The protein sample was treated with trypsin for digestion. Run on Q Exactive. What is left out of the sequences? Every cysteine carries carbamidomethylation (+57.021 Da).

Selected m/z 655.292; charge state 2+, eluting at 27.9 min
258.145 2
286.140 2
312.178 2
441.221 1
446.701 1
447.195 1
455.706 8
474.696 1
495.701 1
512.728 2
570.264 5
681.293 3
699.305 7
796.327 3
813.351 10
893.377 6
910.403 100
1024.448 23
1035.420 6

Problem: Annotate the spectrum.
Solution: 258.15 a3, 286.14 b3, 312.18 y2, 441.22 y3, 446.70 y7-H2O^2+, 447.20 y7-NH3^2+, 455.71 y7^2+, 512.73 y8^2+, 570.26 y4, 681.29 y5-H2O, 699.31 y5, 796.33 y6-NH3, 813.35 y6, 893.38 y7-NH3, 910.40 y7, 1024.45 y8

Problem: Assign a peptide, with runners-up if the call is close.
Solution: DGLNPNEEEHR (very strong)

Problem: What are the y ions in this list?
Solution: y2, y3, y4, y5, y6, y7 and y8.

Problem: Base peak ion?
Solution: m/z 910.403: y7, the last 7 residues (PNEEEHR), charge 1+.